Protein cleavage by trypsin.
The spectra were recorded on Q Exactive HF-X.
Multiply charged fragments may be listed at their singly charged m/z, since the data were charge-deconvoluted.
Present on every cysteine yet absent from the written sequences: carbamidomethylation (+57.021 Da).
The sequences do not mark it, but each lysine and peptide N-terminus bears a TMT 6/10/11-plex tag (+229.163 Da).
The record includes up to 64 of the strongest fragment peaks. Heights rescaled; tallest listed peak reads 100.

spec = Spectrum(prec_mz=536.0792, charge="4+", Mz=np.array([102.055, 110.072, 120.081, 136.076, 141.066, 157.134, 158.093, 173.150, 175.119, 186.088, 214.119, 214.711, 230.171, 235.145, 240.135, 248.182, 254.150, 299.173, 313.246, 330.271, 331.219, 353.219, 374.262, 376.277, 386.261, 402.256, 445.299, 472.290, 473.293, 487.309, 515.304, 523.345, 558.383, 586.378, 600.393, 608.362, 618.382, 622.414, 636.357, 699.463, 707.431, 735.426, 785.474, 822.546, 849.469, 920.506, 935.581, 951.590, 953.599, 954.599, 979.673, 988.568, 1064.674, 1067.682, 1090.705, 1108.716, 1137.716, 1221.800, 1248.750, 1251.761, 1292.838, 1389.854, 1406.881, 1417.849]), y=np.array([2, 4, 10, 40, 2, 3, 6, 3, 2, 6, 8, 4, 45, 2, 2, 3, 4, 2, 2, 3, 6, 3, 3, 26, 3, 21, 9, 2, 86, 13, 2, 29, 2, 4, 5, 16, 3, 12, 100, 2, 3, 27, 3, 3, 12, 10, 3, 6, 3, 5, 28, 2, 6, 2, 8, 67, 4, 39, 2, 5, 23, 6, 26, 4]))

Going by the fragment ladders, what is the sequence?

Given a precursor m/z of 536.0792 and a charge of 4+, the neutral mass equals 2140.288 Da.

The y ions, taken from the C-terminus, build up from water plus a proton (19.018):
y1 376.277: +357.259 = K(+229.16)
y2 523.345: +147.068 = F
y3 622.414: +99.069 = V
y4 979.673: +357.259 = K(+229.16)
y5 1108.716: +129.043 = E
y6 1221.800: +113.084 = L/I
y7 1292.838: +71.038 = A
y8 1406.881: +114.043 = N
From the final y ion to the whole peptide (MH+): 734.41 = a gap (residues unknown)

Here is the b series, read from the N-terminus and starting from a proton (1.007):
b1 331.219: +330.212 = T with the terminal +229.16
b2 402.256: +71.037 = A
b3 473.293: +71.037 = A
b4 636.357: +163.064 = Y
b5 735.426: +99.069 = V
b6 849.469: +114.043 = N
b7 920.506: +71.037 = A

Calculated mass 2140.286 Da; matched peptide TAAYVNAIEKVFK. The ladders do not distinguish L from I.

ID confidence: 0.99
Annotation:
102.055 Imm-E
120.081 Imm-F
136.076 Imm-Y
158.093 internal-NA-CO
186.088 internal-NA
214.119 internal-VN
230.171 tag ion
299.173 internal-NAI
331.219 b1
374.262 a2
376.277 y1
402.256 b2
445.299 a3
473.293 b3
487.309 internal-EK
523.345 y2
586.378 internal-EKV
600.393 internal-IEK
608.362 a4
622.414 y3
636.357 b4
699.463 internal-IEKV
707.431 a5
735.426 b5
849.469 b6
920.506 b7
979.673 y4
1090.705 y5-H2O
1108.716 y5
1221.800 y6
1292.838 y7
1389.854 y8-NH3
1406.881 y8